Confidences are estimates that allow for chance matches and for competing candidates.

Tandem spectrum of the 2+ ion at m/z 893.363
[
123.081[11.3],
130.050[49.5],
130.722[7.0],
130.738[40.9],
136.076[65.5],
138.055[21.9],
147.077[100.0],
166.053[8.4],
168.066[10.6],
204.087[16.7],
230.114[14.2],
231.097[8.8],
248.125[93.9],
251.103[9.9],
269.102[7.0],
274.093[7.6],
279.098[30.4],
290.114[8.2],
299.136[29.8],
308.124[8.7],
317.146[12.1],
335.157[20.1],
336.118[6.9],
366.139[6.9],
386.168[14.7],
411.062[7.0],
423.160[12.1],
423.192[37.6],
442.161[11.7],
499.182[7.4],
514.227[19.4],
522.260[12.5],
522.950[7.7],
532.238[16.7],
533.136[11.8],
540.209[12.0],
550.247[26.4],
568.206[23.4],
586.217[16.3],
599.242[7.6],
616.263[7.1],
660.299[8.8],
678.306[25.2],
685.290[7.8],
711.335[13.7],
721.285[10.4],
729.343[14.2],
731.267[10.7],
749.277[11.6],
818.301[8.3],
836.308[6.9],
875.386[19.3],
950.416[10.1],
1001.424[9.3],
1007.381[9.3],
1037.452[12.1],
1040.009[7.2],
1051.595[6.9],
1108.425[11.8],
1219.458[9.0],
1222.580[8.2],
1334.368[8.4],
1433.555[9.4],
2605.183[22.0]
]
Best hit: YDYGSYSGNTQGGTSTQ
ID confidence: very strong
Chemical formula: C74H104N20O32
Share of listed intensity explained: 63%
Backbone bonds with an ion: 12 of 16
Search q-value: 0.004
Protein: Heterogeneous nuclear ribonucleoprotein U-like protein 1 (HNRNPUL1, Q9BUJ2)
Neutral mass: 1784.711 Da
Order not fixed by the main ion series: Y1-D2, G8-N9, G12-T14
Ions assigned:
130.050  y1-NH3
136.076  imm(Y)
147.077  y1
230.114  y2-H2O
231.097  y2-NH3
248.125  y2
251.103  a2
279.098  b2
290.114  int(YGS-H2O)
308.124  int(YGS)
317.146  y3-H2O
335.157  y3
336.118  int(DYG)
442.161  b3
499.182  b4
532.238  y6-H2O
550.247  y6
568.206  b5-H2O
586.217  b5
660.299  y7-H2O
678.306  y7
721.285  a6
731.267  b6-H2O
749.277  b6
818.301  b7-H2O
836.308  b7
875.386  y9-H2O
950.416  y10
1007.381  b9
1037.452  y11
1108.425  b10
1219.458  b11-NH3
1433.555  b14-H2O

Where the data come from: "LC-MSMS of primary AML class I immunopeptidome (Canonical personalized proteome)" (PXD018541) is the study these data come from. The sample was sourced from Homo sapiens. The sample: material: xenograft tumor from NSG mouse; clinical group: acute myeloid leukemia; extract: MHC class I peptides. The spectra come from peptides that were not subjected to protease digestion. Data were collected on Q Exactive HF.